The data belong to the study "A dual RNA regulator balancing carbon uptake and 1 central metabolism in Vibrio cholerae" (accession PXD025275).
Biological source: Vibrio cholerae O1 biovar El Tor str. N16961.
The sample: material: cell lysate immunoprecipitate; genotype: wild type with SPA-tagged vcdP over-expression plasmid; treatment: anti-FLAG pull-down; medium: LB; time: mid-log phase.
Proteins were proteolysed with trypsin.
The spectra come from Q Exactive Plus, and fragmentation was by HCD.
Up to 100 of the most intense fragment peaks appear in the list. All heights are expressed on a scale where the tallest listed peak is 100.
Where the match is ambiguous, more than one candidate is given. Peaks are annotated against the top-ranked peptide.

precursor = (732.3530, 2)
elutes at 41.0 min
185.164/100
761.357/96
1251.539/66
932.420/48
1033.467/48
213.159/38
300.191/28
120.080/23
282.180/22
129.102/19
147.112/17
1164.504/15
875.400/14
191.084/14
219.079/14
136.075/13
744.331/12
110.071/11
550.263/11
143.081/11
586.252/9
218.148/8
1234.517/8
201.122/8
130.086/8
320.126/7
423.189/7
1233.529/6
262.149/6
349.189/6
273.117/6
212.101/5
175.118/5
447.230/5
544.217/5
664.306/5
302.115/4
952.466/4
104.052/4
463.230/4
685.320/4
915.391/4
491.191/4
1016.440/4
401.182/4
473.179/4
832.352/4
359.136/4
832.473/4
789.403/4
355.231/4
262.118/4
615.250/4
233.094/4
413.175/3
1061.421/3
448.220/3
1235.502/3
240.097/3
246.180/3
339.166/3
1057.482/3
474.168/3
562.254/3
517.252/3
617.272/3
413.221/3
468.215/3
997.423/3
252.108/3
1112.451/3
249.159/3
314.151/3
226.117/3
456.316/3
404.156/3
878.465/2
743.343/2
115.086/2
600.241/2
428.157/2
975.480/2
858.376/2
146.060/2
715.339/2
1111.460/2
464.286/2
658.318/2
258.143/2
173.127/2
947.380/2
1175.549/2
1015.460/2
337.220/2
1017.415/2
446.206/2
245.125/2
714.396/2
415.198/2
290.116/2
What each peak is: y1 (147.112), y2 (218.148), y3 (349.189), y4 (463.230), y5 (550.263), y6 (664.306), y7 (761.357), y8 (875.400), y9 (932.420), y10 (1033.467), y11 (1164.504), y12 (1251.539), b2 (213.159), b3 (300.191), y1-H2O (129.102), y1-NH3 (130.086), y2-NH3 (201.122), y4-NH3 (446.206), y7-H2O (743.343), y7-NH3 (744.331), y8-NH3 (858.376), y9-NH3 (915.391), y10-H2O (1015.460), y10-NH3 (1016.440), y12-H2O (1233.529), y12-NH3 (1234.517), y12-H2O²⁺ (617.272), b3-H2O (282.180), b4-H2O (413.221), a2 (185.164), int SM-CO (191.084), int NP (212.101), int SM (219.079), int MT (233.094), int TGN (273.117), int MTG (290.116), int SMT-H2O (302.115), int SMT (320.126), int MTGN (404.156), int NPNS (413.175), int PNSNM (544.217), int PNSNMA (615.250), Imm-M (104.052)
Proposed sequence: VISMTGNPNSNMAK - 0.99
Chemical formula: C59H102N18O21S2
Calculated mass: 1462.6908 Da
Matched intensity: 75%
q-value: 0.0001
Source protein: Arabinose 5-phosphate isomerase (VC_2523, Q9KP53)
Location: 124-137
Taxon: Vibrio cholerae
Order taken from the database: V1-I2